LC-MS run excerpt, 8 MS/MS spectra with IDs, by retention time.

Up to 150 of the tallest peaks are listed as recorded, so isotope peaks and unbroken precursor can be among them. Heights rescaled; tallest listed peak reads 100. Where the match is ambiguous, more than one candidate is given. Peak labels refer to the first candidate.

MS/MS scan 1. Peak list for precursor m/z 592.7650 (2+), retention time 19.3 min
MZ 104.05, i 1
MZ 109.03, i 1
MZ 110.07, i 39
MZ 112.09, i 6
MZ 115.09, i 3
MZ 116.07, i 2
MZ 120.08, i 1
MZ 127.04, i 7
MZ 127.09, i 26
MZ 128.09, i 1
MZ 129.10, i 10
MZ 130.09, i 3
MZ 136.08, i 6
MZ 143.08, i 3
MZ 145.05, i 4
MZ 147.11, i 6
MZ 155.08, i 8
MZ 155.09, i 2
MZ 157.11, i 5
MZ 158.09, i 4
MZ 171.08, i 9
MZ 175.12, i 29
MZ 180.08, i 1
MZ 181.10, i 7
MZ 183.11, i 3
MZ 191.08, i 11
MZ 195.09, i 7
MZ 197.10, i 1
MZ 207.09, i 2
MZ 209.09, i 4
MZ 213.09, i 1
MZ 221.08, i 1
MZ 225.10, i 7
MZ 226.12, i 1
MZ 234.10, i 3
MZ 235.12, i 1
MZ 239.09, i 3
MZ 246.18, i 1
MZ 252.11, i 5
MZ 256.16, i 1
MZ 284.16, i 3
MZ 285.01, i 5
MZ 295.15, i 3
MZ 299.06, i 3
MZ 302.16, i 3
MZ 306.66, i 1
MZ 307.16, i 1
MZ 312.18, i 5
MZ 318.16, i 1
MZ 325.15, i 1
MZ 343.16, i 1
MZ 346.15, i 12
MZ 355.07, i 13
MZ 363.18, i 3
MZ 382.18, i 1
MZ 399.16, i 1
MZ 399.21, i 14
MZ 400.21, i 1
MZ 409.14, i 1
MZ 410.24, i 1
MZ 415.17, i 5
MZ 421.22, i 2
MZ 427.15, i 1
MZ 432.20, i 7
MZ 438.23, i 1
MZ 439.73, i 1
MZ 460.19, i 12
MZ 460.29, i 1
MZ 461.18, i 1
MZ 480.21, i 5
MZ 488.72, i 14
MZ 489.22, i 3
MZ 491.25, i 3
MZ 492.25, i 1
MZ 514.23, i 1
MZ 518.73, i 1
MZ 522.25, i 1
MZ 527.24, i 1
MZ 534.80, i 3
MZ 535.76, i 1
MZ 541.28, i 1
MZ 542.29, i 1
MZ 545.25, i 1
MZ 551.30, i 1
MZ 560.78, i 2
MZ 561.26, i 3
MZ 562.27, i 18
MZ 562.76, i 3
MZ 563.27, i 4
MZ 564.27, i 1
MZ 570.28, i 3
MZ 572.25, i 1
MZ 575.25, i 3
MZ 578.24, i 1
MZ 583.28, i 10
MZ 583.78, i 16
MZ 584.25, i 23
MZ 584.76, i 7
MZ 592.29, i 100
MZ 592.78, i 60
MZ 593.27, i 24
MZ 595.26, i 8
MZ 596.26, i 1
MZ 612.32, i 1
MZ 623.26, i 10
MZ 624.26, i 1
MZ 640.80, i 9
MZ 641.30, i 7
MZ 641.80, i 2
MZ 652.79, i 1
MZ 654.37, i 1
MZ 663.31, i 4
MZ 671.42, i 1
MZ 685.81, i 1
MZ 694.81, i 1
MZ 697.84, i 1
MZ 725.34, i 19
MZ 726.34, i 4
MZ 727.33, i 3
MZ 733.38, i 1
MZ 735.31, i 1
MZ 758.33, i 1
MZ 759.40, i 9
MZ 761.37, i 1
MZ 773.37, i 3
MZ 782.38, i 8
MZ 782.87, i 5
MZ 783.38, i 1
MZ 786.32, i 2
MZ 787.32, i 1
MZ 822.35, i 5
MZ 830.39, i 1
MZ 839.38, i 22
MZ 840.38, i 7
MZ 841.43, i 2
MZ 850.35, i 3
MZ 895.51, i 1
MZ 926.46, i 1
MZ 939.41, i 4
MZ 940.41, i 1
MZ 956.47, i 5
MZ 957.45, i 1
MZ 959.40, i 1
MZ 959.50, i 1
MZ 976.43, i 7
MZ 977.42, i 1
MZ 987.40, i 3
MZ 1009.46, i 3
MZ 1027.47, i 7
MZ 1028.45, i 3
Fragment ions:
| m/z | ion |
|---|---|
| 175.12 | y1 +R |
| 312.18 | y2 +H |
| 399.21 | y3 +S |
| 562.27 | y4 +Y |
| 725.34 | y5 +Y |
| 839.38 | y6 +N |
| 976.43 | y7 +H |
| 488.72 | y7²⁺ |
| 209.09 | b2 +[Gln->pyro-Glu]-QP |
| 346.15 | b3 +H |
| 460.19 | b4 +N |
| 623.26 | b5 +Y |
| 786.32 | b6 +Y |
| 157.11 | y1-H2O |
| 158.09 | y1-NH3 |
| 295.15 | y2-NH3 |
| 382.18 | y3-NH3 |
| 545.25 | y4-NH3 |
| 822.35 | y6-NH3 |
| 480.21 | y7-NH3²⁺ |
| 191.08 | b2-H2O |
| 181.10 | a2 |
| 318.16 | a3 |
| 432.20 | a4 |
| 595.26 | a5 |
| 758.33 | a6 |
| 584.25 | parent-NH3²⁺ |
| 197.10 | int SH-CO |
| 207.09 | int SH-H2O |
| 225.10 | int SH |
| 235.12 | int PH |
| 252.11 | int HN |
| 415.17 | int HNY |
| 110.07 | immonium H |
| 112.09 | immonium R-NH3 |
| 136.08 | immonium Y |
| 400.21 | y3 13C |
| 489.22 | y7²⁺ 13C |
| 584.76 | parent-NH3²⁺ 13C |
| 596.26 | a5 13C |
| 624.26 | b5 13C |
| 726.34 | y5 13C |
| 787.32 | b6 13C |
| 840.38 | y6 13C |
Best candidate: [Gln->pyro-Glu]-QPHNYYSHR
Posterior probability: 99%

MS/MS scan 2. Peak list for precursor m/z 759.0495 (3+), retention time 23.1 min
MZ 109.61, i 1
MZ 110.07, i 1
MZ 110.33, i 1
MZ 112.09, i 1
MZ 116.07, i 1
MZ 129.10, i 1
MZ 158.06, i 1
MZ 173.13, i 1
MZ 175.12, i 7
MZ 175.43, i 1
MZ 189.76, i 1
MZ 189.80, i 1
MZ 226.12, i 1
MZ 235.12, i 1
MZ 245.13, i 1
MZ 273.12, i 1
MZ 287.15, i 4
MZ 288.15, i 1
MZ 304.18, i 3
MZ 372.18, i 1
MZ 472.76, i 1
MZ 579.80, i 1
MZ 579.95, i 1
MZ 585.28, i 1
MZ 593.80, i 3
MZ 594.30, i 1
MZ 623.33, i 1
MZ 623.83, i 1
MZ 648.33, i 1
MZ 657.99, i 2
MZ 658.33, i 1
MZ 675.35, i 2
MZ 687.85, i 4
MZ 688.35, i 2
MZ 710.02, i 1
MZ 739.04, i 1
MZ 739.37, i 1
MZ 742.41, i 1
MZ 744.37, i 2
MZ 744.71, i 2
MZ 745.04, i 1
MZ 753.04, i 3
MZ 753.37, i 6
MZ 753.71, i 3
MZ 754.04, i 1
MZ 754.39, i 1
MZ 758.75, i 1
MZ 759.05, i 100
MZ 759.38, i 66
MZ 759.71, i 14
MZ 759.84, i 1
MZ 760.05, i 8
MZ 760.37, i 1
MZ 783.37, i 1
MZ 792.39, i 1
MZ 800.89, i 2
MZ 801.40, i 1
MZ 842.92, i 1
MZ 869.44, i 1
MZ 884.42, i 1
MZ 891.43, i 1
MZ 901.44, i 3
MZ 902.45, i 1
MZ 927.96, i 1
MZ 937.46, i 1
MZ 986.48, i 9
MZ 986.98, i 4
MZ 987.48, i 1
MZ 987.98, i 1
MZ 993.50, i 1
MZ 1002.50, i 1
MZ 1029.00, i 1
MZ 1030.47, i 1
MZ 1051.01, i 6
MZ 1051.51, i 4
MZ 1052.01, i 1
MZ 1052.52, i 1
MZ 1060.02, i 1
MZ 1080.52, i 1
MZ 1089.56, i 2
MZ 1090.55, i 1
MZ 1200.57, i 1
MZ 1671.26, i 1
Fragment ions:
| m/z | ion |
|---|---|
| 175.12 | y1 +R |
| 648.33 | y6 |
| 1089.56 | y11 |
| 623.33 | y12²⁺ +R |
| 687.85 | y13²⁺ +E |
| 800.89 | y15²⁺ +PE |
| 869.44 | y16²⁺ +H |
| 986.48 | y18²⁺ +PH |
| 657.99 | y18³⁺ |
| 710.02 | y19³⁺ +R |
| 304.18 | b2 +FR |
| 675.35 | b5 +PHH |
| 901.44 | b7 +PE |
| 593.80 | b9²⁺ +ER |
| 842.92 | b15²⁺ |
| 993.50 | b18²⁺ +TSL |
| 1051.01 | b19²⁺ +D |
| 273.12 | y2-NH3 |
| 792.39 | y15-NH3²⁺ |
| 287.15 | b2-NH3 |
| 754.39 | b6-H2O |
| 884.42 | b7-NH3 |
| 585.28 | b9-NH3²⁺ |
| 927.96 | b17-H2O²⁺ |
| 753.04 | parent-H2O³⁺ |
| 753.37 | parent-NH3³⁺ |
| 759.05 | parent³⁺ |
| 235.12 | int PH |
| 372.18 | int PHH |
| 110.07 | immonium H |
| 112.09 | immonium R-NH3 |
| 288.15 | b2-NH3 13C |
| 594.30 | b9²⁺ 13C |
| 658.33 | y18³⁺ 13C |
| 688.35 | y13²⁺ 13C |
| 753.71 | parent-NH3³⁺ 13C |
| 754.04 | parent-NH3³⁺ 13C2 |
| 759.38 | parent³⁺ 13C |
| 759.71 | parent³⁺ 13C2 |
| 760.05 | parent³⁺ 13C3 |
| 801.40 | y15²⁺ 13C |
| 902.45 | b7 13C |
| 986.98 | y18²⁺ 13C |
| 987.48 | y18²⁺ 13C2 |
| 987.98 | y18²⁺ 13C3 |
| 1051.51 | b19²⁺ 13C |
| 1052.01 | b19²⁺ 13C2 |
| 1052.52 | b19²⁺ 13C3 |
Best candidate: FRPHHPEERPTTAAGTSLDR
Posterior probability: 99%

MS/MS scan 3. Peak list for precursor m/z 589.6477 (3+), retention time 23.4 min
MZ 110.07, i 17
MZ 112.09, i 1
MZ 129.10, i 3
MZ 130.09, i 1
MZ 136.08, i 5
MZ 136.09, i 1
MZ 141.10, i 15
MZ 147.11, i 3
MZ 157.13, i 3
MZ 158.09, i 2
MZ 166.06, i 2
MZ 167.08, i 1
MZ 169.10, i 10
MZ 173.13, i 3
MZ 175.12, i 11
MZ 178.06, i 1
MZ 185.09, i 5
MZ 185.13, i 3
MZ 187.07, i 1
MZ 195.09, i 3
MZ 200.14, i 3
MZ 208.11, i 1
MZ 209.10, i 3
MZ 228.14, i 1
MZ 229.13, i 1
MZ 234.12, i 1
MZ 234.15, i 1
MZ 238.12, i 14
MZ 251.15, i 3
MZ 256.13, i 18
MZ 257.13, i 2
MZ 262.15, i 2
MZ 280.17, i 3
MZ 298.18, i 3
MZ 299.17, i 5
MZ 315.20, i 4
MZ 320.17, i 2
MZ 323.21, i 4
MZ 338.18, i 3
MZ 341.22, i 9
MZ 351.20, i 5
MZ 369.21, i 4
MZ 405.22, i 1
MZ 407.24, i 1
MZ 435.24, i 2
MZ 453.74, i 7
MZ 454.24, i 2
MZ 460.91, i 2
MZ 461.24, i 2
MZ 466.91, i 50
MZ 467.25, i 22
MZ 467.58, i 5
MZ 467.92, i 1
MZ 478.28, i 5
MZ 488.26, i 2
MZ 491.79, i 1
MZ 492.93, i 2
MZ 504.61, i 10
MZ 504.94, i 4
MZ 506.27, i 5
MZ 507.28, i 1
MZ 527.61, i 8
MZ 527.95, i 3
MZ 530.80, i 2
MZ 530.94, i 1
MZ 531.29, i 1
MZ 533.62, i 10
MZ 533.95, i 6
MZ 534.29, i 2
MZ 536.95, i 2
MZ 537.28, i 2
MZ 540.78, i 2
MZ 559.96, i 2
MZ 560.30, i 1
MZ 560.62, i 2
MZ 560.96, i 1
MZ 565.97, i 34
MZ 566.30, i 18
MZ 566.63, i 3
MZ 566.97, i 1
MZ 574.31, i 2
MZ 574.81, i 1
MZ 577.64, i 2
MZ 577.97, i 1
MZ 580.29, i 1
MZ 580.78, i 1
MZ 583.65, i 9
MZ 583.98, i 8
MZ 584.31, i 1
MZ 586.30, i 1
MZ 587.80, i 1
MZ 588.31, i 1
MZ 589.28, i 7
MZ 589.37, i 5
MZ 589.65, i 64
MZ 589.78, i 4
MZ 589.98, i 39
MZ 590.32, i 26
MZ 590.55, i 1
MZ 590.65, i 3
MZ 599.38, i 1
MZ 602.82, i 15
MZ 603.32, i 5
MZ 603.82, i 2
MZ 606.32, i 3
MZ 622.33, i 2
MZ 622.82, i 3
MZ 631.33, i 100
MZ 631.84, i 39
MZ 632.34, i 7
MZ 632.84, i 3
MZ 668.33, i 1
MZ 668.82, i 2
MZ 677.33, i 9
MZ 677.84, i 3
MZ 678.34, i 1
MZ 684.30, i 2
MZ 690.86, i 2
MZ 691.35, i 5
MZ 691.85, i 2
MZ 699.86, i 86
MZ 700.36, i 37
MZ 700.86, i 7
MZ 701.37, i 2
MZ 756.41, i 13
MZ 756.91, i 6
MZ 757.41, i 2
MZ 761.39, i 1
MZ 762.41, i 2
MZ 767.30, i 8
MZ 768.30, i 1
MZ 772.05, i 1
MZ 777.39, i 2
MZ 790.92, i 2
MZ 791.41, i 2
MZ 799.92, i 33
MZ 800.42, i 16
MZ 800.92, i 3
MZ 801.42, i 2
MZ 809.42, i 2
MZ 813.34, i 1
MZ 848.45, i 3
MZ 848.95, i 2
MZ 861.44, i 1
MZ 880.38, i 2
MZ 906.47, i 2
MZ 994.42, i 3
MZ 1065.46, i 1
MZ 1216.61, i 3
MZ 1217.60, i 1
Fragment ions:
| m/z | ion |
|---|---|
| 147.11 | y1 +K |
| 234.15 | y2 +S |
| 699.86 | y11²⁺ |
| 799.92 | y13²⁺ +VT |
| 533.62 | y13³⁺ |
| 848.45 | y14²⁺ +P |
| 565.97 | y14³⁺ |
| 169.10 | b2 +AP |
| 369.21 | b4 +VT |
| 129.10 | y1-H2O |
| 130.09 | y1-NH3 |
| 531.29 | y8-H2O²⁺ |
| 690.86 | y11-H2O²⁺ |
| 691.35 | y11-NH3²⁺ |
| 790.92 | y13-H2O²⁺ |
| 791.41 | y13-NH3²⁺ |
| 351.20 | b4-H2O |
| 141.10 | a2 |
| 341.22 | a4 |
| 583.65 | parent-H2O³⁺ |
| 589.65 | parent³⁺ |
| 280.17 | int PVT-H2O |
| 298.18 | int PVT |
| 112.09 | immonium R-NH3 |
| 136.08 | immonium Y |
| 533.95 | y13³⁺ 13C |
| 534.29 | y13³⁺ 13C2 |
| 566.30 | y14³⁺ 13C |
| 566.63 | y14³⁺ 13C2 |
| 566.97 | y14³⁺ 13C3 |
| 583.98 | parent-H2O³⁺ 13C |
| 584.31 | parent-H2O³⁺ 13C2 |
| 589.98 | parent³⁺ 13C |
| 691.85 | y11-NH3²⁺ 13C |
| 700.36 | y11²⁺ 13C |
| 700.86 | y11²⁺ 13C2 |
| 701.37 | y11²⁺ 13C3 |
| 800.42 | y13²⁺ 13C |
| 800.92 | y13²⁺ 13C2 |
| 801.42 | y13²⁺ 13C3 |
| 848.95 | y14²⁺ 13C |
Best candidate: APVTGYVRFLNEWSK
Posterior probability: 90%
Probably co-isolated: IANLGSC[Carbamidomethyl]NDSK (2+), giving b2 185.13, b3 299.17, y7 767.30, y8 880.38, y9 994.42, y10 1065.46

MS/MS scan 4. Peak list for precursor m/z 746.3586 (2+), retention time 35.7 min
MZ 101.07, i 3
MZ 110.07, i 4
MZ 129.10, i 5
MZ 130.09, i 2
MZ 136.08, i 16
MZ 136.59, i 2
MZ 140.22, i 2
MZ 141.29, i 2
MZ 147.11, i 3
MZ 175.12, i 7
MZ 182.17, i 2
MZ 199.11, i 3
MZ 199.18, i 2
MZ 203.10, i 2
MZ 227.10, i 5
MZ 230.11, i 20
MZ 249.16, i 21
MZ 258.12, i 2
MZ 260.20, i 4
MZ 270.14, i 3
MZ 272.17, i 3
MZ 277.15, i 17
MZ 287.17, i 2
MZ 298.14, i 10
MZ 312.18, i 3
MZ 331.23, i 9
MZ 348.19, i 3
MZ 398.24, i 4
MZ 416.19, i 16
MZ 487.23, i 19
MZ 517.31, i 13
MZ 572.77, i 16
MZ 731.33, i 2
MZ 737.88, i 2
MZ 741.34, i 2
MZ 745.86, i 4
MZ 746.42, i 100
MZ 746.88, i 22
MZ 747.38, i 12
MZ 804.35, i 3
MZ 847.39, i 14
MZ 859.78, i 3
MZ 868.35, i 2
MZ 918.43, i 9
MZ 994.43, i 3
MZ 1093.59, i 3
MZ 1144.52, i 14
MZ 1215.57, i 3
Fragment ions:
| m/z | ion |
|---|---|
| 147.11 | y1 +K |
| 847.39 | y7 |
| 918.43 | y8 +A |
| 1144.52 | y10 +PE |
| 572.77 | y10²⁺ |
| 1215.57 | y11 +A |
| 277.15 | b2 +IY |
| 348.19 | b3 +A |
| 129.10 | y1-H2O |
| 130.09 | y1-NH3 |
| 249.16 | a2 |
| 199.11 | int PE-CO |
| 227.10 | int PE |
| 298.14 | int APE |
| 110.07 | immonium H |
| 136.08 | immonium Y |
Best candidate: IYAPEAPYTSHDK
Posterior probability: 90%

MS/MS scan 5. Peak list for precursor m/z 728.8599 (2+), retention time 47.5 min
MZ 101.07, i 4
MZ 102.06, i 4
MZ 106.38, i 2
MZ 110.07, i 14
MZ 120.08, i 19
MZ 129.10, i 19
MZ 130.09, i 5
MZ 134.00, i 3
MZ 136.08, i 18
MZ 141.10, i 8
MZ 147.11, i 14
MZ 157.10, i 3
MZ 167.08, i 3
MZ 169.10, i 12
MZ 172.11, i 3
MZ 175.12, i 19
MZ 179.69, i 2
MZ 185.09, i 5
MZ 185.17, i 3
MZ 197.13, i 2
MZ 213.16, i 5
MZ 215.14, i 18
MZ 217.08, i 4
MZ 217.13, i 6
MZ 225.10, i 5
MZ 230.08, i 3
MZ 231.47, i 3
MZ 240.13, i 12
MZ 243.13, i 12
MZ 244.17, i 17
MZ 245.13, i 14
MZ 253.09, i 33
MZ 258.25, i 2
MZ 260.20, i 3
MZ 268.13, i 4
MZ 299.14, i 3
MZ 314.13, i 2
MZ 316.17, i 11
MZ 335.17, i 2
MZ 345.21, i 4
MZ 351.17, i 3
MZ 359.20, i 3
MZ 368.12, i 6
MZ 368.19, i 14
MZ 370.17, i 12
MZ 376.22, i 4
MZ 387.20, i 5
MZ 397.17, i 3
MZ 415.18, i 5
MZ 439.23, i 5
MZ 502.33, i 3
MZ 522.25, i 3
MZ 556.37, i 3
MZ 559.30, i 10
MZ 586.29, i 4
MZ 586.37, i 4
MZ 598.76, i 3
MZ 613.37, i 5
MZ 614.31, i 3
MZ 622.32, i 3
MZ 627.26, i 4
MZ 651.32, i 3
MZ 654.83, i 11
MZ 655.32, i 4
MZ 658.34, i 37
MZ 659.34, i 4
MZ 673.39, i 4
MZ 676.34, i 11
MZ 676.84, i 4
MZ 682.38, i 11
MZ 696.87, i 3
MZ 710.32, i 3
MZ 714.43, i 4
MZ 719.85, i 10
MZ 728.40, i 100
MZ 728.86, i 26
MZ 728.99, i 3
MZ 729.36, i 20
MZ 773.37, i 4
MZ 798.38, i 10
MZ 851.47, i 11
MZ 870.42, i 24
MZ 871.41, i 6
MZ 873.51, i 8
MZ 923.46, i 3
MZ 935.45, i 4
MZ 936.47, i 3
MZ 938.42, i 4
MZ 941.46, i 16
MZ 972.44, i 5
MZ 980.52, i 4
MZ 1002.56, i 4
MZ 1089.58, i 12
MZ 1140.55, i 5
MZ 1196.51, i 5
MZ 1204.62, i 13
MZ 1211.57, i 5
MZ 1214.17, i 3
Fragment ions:
| m/z | ion |
|---|---|
| 147.11 | y1 +K |
| 244.17 | y2 +P |
| 345.21 | y3 +T |
| 658.34 | y6 +PSE |
| 773.37 | y7 +D |
| 870.42 | y8 +P |
| 941.46 | y9 +A |
| 1140.55 | y11 +AQ |
| 654.83 | y13²⁺ +PA |
| 245.13 | b2 +FP |
| 316.17 | b3 +A |
| 387.20 | b4 +A |
| 586.29 | b6 +QA |
| 798.38 | b8 +PD |
| 129.10 | y1-H2O |
| 130.09 | y1-NH3 |
| 923.46 | y9-H2O |
| 217.13 | a2 |
| 719.85 | parent-NH3²⁺ |
| 240.13 | int PAA |
| 314.13 | int PSE |
| 368.19 | int PAAQ |
| 415.18 | int PSET |
| 439.23 | int PAAQA |
| 627.26 | int PDPSET |
| 101.07 | immonium Q |
| 102.06 | immonium E |
| 120.08 | immonium F |
| 655.32 | y13²⁺ 13C |
| 659.34 | y6 13C |
Best candidate: FPAAQAPDPSETPK isolated at M+1
Posterior probability: 90%
Probably co-isolated: DHDSESLSVVNVR (2+), giving y1 175.12, b2 253.09, b3 368.12, y6 673.39, y8 873.51, y9 1002.56, y10 1089.58, y11 1204.62

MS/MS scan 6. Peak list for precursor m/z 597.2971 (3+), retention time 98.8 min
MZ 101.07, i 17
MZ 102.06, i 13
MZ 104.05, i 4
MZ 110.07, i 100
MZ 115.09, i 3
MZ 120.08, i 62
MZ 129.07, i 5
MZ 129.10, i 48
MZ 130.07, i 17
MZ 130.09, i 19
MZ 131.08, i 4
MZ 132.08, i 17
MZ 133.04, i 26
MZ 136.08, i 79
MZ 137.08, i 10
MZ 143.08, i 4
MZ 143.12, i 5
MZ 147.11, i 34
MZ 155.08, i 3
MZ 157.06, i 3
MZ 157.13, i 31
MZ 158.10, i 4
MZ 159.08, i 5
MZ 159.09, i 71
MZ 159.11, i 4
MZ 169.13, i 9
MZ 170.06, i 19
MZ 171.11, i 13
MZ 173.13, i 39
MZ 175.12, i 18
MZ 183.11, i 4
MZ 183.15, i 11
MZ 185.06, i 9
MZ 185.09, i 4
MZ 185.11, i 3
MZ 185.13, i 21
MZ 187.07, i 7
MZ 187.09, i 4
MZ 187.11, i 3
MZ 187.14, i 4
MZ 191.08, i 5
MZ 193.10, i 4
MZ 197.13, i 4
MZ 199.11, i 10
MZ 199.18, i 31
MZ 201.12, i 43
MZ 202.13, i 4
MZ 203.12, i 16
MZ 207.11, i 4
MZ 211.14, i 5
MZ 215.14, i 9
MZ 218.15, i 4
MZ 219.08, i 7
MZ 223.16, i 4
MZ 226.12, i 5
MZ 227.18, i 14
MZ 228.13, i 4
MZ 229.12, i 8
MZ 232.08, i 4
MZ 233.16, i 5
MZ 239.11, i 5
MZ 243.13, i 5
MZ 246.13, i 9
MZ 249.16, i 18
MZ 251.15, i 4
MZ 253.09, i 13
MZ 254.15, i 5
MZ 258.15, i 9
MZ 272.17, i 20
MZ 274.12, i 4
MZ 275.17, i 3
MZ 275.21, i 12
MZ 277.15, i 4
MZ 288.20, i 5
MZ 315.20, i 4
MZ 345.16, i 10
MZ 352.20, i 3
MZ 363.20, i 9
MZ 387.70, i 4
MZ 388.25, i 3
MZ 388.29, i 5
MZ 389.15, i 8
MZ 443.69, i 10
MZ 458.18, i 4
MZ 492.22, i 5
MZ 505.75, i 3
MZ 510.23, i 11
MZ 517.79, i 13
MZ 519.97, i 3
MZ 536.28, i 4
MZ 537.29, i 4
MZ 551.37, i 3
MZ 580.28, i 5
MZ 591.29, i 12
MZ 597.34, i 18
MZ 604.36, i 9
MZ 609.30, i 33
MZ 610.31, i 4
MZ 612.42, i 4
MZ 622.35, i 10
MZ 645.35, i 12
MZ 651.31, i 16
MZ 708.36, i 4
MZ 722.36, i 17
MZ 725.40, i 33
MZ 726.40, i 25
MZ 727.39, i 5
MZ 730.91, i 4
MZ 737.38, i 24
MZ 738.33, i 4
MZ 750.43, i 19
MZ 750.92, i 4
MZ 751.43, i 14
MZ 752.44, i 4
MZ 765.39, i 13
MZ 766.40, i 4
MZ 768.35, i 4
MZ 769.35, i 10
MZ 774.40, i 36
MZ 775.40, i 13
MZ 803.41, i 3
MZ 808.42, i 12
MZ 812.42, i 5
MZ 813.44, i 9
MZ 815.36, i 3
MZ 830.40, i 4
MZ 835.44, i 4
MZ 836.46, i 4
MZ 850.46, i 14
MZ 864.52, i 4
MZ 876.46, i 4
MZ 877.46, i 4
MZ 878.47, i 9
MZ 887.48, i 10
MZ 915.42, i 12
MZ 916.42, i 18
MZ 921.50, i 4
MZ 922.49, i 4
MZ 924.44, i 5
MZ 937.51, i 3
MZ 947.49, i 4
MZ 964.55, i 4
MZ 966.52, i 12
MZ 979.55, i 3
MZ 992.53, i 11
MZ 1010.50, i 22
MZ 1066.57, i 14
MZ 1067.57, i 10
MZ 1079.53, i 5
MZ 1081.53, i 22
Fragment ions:
| m/z | ion |
|---|---|
| 147.11 | y1 +K |
| 218.15 | y2 +A |
| 159.11 | y3²⁺ +V |
| 774.40 | y8 |
| 387.70 | y8²⁺ |
| 887.48 | y9 +L |
| 274.12 | b2 +WS |
| 389.15 | b3 +D |
| 129.10 | y1-H2O |
| 130.09 | y1-NH3 |
| 201.12 | y2-NH3 |
| 246.13 | a2 |
| 352.20 | int TLH |
| 110.07 | immonium H |
| 136.08 | immonium Y |
| 159.09 | immonium W |
| 137.08 | immonium Y 13C |
| 202.13 | y2-NH3 13C |
| 775.40 | y8 13C |
Best candidate: WSDYTLHLPTGSDVAK
Posterior probability: 90%
Probably co-isolated: IAC[Carbamidomethyl]LDFSLQK (2+), giving b2 185.13, y2 275.17, b3 345.16, y5 622.35, y6 737.38, y7 850.46, y8 1010.50, y9 1081.53

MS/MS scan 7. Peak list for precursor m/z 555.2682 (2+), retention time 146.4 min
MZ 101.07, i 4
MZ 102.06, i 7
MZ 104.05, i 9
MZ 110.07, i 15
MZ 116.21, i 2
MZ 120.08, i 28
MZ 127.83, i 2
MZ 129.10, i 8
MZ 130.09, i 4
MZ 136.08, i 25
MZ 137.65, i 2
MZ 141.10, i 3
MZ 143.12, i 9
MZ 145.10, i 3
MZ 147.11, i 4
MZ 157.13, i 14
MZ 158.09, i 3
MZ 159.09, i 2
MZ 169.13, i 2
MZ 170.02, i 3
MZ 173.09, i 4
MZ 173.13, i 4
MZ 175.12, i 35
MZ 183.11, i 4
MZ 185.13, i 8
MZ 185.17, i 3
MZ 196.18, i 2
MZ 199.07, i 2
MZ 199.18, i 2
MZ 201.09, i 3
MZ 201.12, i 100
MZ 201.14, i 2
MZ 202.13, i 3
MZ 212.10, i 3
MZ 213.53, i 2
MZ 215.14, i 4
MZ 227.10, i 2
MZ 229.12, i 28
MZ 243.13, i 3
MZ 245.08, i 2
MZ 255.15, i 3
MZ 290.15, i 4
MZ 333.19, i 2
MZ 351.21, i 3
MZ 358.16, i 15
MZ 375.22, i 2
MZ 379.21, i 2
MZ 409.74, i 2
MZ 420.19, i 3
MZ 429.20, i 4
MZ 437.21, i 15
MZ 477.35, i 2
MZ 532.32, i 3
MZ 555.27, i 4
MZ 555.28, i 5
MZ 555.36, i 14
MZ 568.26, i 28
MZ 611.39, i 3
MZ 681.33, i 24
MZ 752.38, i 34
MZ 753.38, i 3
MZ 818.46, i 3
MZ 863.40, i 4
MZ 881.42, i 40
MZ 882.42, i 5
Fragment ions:
| m/z | ion |
|---|---|
| 175.12 | y1 +R |
| 290.15 | y2 +D |
| 437.21 | y3 +F |
| 568.26 | y4 +M |
| 681.33 | y5 +L |
| 752.38 | y6 +A |
| 881.42 | y7 +E |
| 229.12 | b2 +DL |
| 358.16 | b3 +E |
| 429.20 | b4 +A |
| 158.09 | y1-NH3 |
| 420.19 | y3-NH3 |
| 863.40 | y7-H2O |
| 201.12 | a2 |
| 555.27 | parent²⁺ |
| 157.13 | int AL-CO |
| 185.13 | int AL |
| 215.14 | int LE-CO |
| 243.13 | int LE |
| 102.06 | immonium E |
| 104.05 | immonium M |
| 120.08 | immonium F |
| 202.13 | a2 13C |
| 753.38 | y6 13C |
| 882.42 | y7 13C |
Best candidate: DLEALMFDR
Posterior probability: 99%

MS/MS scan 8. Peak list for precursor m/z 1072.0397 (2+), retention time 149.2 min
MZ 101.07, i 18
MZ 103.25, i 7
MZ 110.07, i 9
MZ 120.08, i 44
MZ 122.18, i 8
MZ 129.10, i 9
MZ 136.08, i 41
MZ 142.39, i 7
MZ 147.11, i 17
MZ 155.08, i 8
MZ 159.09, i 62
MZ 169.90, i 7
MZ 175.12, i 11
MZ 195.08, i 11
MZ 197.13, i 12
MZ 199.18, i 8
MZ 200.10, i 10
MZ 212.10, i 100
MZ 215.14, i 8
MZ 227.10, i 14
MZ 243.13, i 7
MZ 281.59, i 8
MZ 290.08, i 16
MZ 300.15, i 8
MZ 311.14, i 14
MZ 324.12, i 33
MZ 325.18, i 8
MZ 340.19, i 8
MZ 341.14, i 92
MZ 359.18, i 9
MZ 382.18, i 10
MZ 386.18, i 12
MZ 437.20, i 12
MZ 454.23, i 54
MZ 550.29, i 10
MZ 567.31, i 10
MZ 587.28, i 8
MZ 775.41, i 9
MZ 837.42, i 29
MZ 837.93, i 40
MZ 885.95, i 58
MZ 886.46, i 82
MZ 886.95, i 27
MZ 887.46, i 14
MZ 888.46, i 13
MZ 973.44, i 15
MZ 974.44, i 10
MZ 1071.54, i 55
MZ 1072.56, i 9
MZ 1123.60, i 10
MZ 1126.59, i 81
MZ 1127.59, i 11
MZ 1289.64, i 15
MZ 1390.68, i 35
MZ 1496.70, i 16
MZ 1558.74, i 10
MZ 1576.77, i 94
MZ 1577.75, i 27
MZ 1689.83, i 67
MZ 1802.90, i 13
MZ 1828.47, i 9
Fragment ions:
| m/z | ion |
|---|---|
| 175.12 | y1 +R |
| 1126.59 | y9 |
| 1289.64 | y10 +Y |
| 1390.68 | y11 +T |
| 1576.77 | y13 +GE |
| 1689.83 | y14 +I |
| 1802.90 | y15 +I |
| 212.10 | b2 +NP |
| 341.14 | b3 +E |
| 454.23 | b4 +I |
| 567.31 | b5 +I |
| 1558.74 | y13-H2O |
| 195.08 | b2-NH3 |
| 324.12 | b3-NH3 |
| 437.20 | b4-NH3 |
| 550.29 | b5-NH3 |
| 215.14 | int EI-CO |
| 227.10 | int PE |
| 243.13 | int EI |
| 300.15 | int IGE |
| 101.07 | immonium Q |
| 136.08 | immonium Y |
| 1127.59 | y9 13C |
Best candidate: NPEIIGETYPYQYSLSIR
Posterior probability: 90%

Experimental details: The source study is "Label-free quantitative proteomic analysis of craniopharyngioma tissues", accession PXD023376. The sample analysed here came from Homo sapiens. Sample details: material: tumor tissue; clinical group: adamantinomatous craniopharyngioma. The digesting enzyme was trypsin. Which instrument and fragmentation? Q Exactive Plus and HCD.